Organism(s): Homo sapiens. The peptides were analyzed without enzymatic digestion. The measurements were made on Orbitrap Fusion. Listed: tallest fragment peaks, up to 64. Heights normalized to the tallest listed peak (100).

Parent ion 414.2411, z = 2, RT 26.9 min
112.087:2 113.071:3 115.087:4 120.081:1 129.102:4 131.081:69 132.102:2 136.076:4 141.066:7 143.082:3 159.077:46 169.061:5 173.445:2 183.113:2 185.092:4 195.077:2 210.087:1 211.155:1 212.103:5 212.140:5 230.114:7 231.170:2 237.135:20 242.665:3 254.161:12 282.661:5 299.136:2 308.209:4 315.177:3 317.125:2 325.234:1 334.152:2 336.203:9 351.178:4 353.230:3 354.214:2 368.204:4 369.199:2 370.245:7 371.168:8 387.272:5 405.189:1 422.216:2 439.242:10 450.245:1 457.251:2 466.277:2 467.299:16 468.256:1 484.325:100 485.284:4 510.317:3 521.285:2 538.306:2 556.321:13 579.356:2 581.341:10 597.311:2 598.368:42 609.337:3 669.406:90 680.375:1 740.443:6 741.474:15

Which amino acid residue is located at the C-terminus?
L/I = leucine or isoleucine.

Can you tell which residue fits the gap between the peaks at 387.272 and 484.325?
A gap of 97.053 fits proline (P), residue mass 97.053.

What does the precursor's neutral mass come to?
The value is 826.468 Da, the product of (m/z − 1.00728) and 2.

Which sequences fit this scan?
SAANPRVI - secure

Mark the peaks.
| m/z | ion |
|---|---|
| 132.102 | y1 |
| 231.170 | y2 |
| 387.272 | y3 |
| 484.325 | y4 |
| 242.665 | y4^2 |
| 598.368 | y5 |
| 669.406 | y6 |
| 740.443 | y7 |
| 159.077 | b2 |
| 230.114 | b3 |
| 597.311 | b6 |
| 370.245 | y3-17 |
| 467.299 | y4-17 |
| 581.341 | y5-17 |
| 141.066 | b2-18 |
| 212.103 | b3-18 |
| 131.081 | a2 |
| 115.087 | internal-AA-28 |
| 143.082 | internal-AA |
| 254.161 | internal-PR |
| 353.230 | internal-PRV |
| 368.204 | internal-NPR |
| 439.242 | internal-ANPR |
| 112.087 | Imm-R-17 |

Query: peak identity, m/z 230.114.
The annotation at m/z 230.114 is b3, which stands for the first 3 residues (SAA), charge 1+.

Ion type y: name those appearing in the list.
y1, y2, y3, y4, y5, y6 and y7.